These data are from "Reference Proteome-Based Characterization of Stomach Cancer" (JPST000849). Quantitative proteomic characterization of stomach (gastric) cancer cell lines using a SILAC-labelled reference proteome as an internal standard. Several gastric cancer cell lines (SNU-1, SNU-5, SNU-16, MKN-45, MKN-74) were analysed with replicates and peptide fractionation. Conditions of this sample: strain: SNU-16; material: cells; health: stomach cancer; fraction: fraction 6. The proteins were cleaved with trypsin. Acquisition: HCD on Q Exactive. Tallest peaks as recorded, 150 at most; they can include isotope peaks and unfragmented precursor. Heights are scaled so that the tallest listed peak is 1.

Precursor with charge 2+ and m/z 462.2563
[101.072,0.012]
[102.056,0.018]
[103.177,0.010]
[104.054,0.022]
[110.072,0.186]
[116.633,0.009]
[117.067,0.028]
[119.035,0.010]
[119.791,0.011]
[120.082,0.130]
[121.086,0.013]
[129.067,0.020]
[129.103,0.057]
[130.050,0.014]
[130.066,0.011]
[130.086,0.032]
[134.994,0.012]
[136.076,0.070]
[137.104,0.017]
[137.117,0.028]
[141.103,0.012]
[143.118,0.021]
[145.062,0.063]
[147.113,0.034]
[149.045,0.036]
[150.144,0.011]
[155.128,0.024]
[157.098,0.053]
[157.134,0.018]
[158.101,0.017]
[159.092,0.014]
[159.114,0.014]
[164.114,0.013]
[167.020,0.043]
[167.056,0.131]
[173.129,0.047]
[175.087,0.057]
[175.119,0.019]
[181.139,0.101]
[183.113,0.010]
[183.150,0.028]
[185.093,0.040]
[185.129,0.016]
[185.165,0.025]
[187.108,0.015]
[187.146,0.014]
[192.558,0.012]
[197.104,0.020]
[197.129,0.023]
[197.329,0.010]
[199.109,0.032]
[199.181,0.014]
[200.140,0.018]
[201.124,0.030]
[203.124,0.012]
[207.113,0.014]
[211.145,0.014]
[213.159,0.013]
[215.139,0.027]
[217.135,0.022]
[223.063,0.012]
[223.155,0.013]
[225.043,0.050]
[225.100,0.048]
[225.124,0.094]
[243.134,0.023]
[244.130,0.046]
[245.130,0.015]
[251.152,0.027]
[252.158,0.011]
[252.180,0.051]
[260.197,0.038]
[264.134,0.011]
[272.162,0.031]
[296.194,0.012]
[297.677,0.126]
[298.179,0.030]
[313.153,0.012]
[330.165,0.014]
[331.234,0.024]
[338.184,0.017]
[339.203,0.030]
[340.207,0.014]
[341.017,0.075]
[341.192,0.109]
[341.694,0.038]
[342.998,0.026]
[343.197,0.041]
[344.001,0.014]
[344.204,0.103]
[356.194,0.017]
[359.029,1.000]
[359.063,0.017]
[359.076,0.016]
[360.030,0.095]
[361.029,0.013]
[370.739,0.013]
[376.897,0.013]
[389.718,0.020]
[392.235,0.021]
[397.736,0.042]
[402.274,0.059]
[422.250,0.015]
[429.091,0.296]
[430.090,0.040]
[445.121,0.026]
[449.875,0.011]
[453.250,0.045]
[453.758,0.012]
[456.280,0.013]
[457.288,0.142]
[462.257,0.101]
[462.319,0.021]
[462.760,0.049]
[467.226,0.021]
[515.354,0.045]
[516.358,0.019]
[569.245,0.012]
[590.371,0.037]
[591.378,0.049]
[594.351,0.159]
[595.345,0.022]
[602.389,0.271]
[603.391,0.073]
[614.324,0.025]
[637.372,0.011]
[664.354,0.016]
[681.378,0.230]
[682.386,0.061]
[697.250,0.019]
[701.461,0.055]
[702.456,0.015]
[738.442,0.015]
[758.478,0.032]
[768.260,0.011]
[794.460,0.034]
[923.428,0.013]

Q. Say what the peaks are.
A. 181.139 y1 +R(+6), 344.204 y2 +Y, 457.288 y3 +L, 594.351 y4 +H, 297.677 y4^2+, 681.378 y5 +S, 341.192 y5^2+, 243.134 b2 +LE, 330.165 b3 +S, 467.226 b4 +H, 164.114 y1-NH3, 664.354 y5-NH3, 225.124 b2-H2O, 215.139 a2, 453.250 precursor-H2O^2+, 462.257 precursor^2+, 338.184 internal-SHL, 102.056 imm(E), 110.072 imm(H), 136.076 imm(Y), 298.179 y4^2+ isotope, 341.694 y5^2+ isotope, 462.760 precursor^2+ isotope, 682.386 y5 isotope

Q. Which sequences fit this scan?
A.
* LESHLYR(+6) 85%
* ELSHLYR(+6) 10%
Two adjacent residues could be the other way round.

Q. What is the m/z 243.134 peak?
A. Identity of m/z 243.134: b2 - the first 2 residues (LE), charge 1+.